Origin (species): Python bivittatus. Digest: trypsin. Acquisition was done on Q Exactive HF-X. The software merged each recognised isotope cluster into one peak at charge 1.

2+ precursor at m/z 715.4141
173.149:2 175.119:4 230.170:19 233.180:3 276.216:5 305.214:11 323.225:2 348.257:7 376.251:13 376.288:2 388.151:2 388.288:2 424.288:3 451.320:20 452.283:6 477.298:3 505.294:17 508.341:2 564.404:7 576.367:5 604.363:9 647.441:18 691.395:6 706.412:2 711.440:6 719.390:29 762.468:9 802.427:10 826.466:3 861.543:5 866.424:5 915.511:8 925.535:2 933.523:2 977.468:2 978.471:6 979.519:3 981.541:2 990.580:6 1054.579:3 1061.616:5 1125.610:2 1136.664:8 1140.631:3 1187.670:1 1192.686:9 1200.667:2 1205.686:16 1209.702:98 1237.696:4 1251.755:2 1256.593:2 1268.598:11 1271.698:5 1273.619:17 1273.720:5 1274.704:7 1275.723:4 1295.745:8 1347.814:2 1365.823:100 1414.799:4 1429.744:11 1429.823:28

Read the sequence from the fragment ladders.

The precursor at m/z 715.4141, charge 2+, has a neutral mass of 1428.814 Da.

y ions, from the C-terminus, starting at water plus a proton (19.018):
y1 451.320: +432.302 = K(+304.21)
y2 564.404: +113.084 = L/I
y3 711.440: +147.036 = M(+15.99)
y4 826.466: +115.026 = D
y5 925.535: +99.069 = V
y6 1054.579: +129.044 = E
How far from the last y ion to MH+? 375.24 = A with the terminal +304.21

b ions in order from the N-terminus, measured from a proton (1.007):
b1 376.251: +375.244 = A with the terminal +304.21
b2 505.294: +129.043 = E
b3 604.363: +99.069 = V
b4 719.390: +115.027 = D
b5 866.424: +147.034 = M(+15.99)
Going from the last b ion to the whole peptide (MH+ minus water): 545.39 = possibly K(+304.21) + L/I

It matches (tmtpro)-AEVDM(ox)LK(tmtpro), which is 1428.814 Da by calculation. The steps do not tell L from I, so the letters chosen there are not shown by the ladders.

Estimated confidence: confident
Fragment matches: 451.320 (y1); 564.404 (y2); 711.440 (y3); 826.466 (y4); 925.535 (y5); 1054.579 (y6); 376.251 (b1); 505.294 (b2); 604.363 (b3); 719.390 (b4); 866.424 (b5); 647.441 (y3-CH4SO); 762.468 (y4-CH4SO); 861.543 (y5-CH4SO); 990.580 (y6-CH4SO); 802.427 (b5-CH4SO); 915.511 (b6-CH4SO); 348.257 (a1); 477.298 (a2); 576.367 (a3); 691.395 (a4); 706.412 (precursor-H2O²⁺); 1429.823 (precursor); 305.214 (whole tag)